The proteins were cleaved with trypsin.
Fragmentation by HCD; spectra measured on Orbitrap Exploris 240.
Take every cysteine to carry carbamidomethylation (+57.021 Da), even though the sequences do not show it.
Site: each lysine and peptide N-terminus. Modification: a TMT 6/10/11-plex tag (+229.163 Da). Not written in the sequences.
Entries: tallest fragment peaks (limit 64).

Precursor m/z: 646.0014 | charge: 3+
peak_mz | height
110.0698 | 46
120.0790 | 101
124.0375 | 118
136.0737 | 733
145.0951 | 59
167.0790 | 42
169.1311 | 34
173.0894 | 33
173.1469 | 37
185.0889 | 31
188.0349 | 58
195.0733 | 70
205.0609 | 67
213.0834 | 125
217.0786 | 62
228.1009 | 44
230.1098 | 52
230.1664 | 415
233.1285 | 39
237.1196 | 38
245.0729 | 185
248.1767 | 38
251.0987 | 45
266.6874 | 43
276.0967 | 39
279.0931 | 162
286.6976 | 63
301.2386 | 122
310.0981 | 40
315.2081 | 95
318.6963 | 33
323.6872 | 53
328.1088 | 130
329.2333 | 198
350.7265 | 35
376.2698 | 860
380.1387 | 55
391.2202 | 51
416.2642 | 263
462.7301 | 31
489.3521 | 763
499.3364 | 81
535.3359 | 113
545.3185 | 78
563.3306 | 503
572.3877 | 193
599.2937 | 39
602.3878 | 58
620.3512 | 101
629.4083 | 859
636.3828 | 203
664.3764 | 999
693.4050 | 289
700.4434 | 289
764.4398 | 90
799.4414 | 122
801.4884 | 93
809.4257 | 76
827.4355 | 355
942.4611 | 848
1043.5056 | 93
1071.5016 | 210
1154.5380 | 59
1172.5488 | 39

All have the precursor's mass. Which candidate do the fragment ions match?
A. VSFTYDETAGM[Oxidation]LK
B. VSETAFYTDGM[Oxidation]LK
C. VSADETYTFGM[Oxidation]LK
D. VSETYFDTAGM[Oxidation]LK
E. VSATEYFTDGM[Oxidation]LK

A: VSFTYDETAGM[Oxidation]LK. The counts of b and y ions that match are 14 for A, 8 for B, 7 for C, 12 for D and 7 for E.

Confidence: 0.99
Peak labels: 120.0790 F immonium; 136.0737 Y immonium; 145.0951 int(TA-CO); 173.0894 int(TA); 205.0609 int(GM[Oxidation]); 217.0786 int(DE-CO); 230.1098 int(TAG); 230.1664 cleaved tag; 245.0729 int(DE); 251.0987 int(YD-CO); 276.0967 int(AGM[Oxidation]); 279.0931 int(YD); 286.6976 y3-CH4SO++; 301.2386 a1+; 318.6963 y3++; 329.2333 b1+; 376.2698 y1+; 380.1387 int(TYD); 416.2642 b2+; 489.3521 y2+; 535.3359 a3+; 545.3185 b3-H2O+; 563.3306 b3+; 572.3877 y3-CH4SO+; 629.4083 y4-CH4SO+; 636.3828 y3+; 664.3764 b4+; 693.4050 y4+; 700.4434 y5-CH4SO+; 764.4398 y5+; 799.4414 a5+; 801.4884 y6-CH4SO+; 809.4257 b5-H2O+; 827.4355 b5+; 942.4611 b6+; 1043.5056 a7+; 1071.5016 b7+; 1154.5380 b8-H2O+; 1172.5488 b8+